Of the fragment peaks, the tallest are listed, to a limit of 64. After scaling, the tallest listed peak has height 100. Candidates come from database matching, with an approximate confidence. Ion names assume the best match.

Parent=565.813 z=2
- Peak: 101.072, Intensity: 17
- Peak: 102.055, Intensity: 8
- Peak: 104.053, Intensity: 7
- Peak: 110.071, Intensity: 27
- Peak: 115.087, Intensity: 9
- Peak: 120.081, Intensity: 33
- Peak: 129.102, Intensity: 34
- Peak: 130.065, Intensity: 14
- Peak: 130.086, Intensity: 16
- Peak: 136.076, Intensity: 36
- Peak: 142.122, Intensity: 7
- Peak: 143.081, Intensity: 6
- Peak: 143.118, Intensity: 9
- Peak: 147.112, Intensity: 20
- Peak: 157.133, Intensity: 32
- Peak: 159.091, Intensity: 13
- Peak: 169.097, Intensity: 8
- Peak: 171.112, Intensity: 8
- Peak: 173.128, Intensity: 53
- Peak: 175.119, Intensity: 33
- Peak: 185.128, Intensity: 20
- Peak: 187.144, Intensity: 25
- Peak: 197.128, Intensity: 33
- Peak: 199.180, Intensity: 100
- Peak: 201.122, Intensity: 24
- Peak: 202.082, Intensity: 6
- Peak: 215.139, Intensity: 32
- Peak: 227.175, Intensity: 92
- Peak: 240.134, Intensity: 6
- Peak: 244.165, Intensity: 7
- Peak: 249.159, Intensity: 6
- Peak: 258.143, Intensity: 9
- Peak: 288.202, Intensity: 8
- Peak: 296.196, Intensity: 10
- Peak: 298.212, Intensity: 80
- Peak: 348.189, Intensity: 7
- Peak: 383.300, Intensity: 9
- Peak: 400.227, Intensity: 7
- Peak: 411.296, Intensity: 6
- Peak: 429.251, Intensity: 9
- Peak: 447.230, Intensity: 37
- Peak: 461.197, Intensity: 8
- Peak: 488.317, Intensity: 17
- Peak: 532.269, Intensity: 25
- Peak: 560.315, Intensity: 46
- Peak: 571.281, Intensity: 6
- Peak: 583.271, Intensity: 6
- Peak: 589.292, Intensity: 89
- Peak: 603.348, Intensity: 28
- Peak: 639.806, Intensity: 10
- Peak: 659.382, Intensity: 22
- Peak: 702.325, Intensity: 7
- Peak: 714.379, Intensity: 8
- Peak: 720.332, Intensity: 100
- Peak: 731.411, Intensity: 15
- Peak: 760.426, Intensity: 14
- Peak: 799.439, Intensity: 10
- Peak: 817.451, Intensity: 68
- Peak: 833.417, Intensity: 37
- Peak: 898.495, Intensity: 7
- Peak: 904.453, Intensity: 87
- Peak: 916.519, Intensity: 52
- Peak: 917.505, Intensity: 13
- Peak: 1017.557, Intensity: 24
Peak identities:
147.112 y1 +K
348.189 y4 +GSG
532.269 y6 +PS
589.292 y7 +G
720.332 y8 +M
833.417 y9 +I
904.453 y10 +A
227.175 b2 +LL
298.212 b3 +A
411.296 b4 +I
129.102 y1-H2O
130.086 y1-NH3
571.281 y7-H2O
702.325 y8-H2O
199.180 a2
383.300 a4
157.133 internal LA-CO
185.128 internal LA
202.082 internal GSG
429.251 internal LAIM
104.053 imm. M
Leading candidate: LLAIMGPSGSGK (leaning, 80%); else ILAIMGPSGSGK (doubtful, 10%); else ILALMGPSGSGK (doubtful, 10%)

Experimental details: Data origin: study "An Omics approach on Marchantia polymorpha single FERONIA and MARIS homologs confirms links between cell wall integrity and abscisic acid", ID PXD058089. The biological source of the sample is Marchantia polymorpha. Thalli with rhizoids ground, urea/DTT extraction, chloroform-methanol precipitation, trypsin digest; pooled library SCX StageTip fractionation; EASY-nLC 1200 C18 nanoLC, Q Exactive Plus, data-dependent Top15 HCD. Recorded for this sample: run type: fraction series; material: thallus with rhizoids; pooled conditions: Tak-1, Tak-2, Mpfer-1, Mpmri-1; extract: strong cation exchange fractionation; fraction: SCX fraction 8. Proteolytic enzyme: trypsin. These are HCD spectra acquired on Q Exactive Plus.